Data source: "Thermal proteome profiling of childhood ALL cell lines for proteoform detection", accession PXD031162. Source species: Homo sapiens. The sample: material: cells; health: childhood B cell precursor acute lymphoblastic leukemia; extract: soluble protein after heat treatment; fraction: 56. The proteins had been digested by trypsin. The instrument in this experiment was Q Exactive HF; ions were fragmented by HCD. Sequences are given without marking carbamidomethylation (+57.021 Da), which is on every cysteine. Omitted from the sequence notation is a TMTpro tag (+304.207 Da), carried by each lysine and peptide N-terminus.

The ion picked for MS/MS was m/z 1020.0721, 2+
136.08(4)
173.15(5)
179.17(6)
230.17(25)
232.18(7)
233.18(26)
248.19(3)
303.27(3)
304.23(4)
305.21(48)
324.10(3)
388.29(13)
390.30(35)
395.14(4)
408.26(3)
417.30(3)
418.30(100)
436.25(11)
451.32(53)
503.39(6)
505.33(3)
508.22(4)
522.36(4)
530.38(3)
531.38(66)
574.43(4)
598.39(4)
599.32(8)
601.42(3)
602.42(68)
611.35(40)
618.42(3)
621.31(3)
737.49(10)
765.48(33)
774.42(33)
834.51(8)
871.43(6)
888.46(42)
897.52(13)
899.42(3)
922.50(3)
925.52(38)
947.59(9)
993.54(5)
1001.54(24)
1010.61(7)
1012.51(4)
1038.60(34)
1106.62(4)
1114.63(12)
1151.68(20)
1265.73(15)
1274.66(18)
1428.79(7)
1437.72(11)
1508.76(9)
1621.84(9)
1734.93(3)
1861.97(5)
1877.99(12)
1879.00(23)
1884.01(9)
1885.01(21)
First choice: LLAYCLLNYCK
Posterior probability: 0.99
Alternative assignments: none close
Modified residues: only the fixed ones | Formula: C81[13C]14H153N17[15N]4O23S2 | Mass error: +2.7 ppm | Explained intensity: 75% | Cleavages seen: 10 of 10 | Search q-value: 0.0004 | Protein: Transformation/transcription domain-associated protein (TRRAP, Q9Y4A5) | Residues: 1695-1705 | Species: Homo sapiens
Peak annotations:
136.08(4) (imm(Y))
173.15(5) (unassigned)
179.17(6) (unassigned)
230.17(25) (unassigned)
232.18(7) (unassigned)
233.18(26) (unassigned)
248.19(3) (unassigned)
303.27(3) (unassigned)
304.23(4) (unassigned)
305.21(48) (whole tag)
324.10(3) (int. YC)
388.29(13) (unassigned)
390.30(35) (a1)
395.14(4) (int. AYC)
408.26(3) (unassigned)
417.30(3) (unassigned)
418.30(100) (b1)
436.25(11) (unassigned)
451.32(53) (y1)
503.39(6) (a2)
505.33(3) (unassigned)
508.22(4) (int. LAYC)
522.36(4) (unassigned)
530.38(3) (unassigned)
531.38(66) (b2)
574.43(4) (a3)
598.39(4) (unassigned)
599.32(8) (unassigned)
601.42(3) (unassigned)
602.42(68) (b3)
611.35(40) (y2)
618.42(3) (unassigned)
621.31(3) (unassigned)
737.49(10) (a4)
765.48(33) (b4)
774.42(33) (y3)
834.51(8) (unassigned)
871.43(6) (y4-17)
888.46(42) (y4)
897.52(13) (a5)
899.42(3) (unassigned)
922.50(3) (unassigned)
925.52(38) (b5)
947.59(9) (unassigned)
993.54(5) (unassigned)
1001.54(24) (y5)
1010.61(7) (a6)
1012.51(4) (unassigned)
1038.60(34) (b6)
1106.62(4) (unassigned)
1114.63(12) (y6)
1151.68(20) (b7)
1265.73(15) (b8)
1274.66(18) (y7)
1428.79(7) (b9)
1437.72(11) (y8)
1508.76(9) (y9)
1621.84(9) (y10)
1734.93(3) (unassigned)
1861.97(5) (unassigned)
1877.99(12) (unassigned)
1879.00(23) (unassigned)
1884.01(9) (unassigned)
1885.01(21) (unassigned)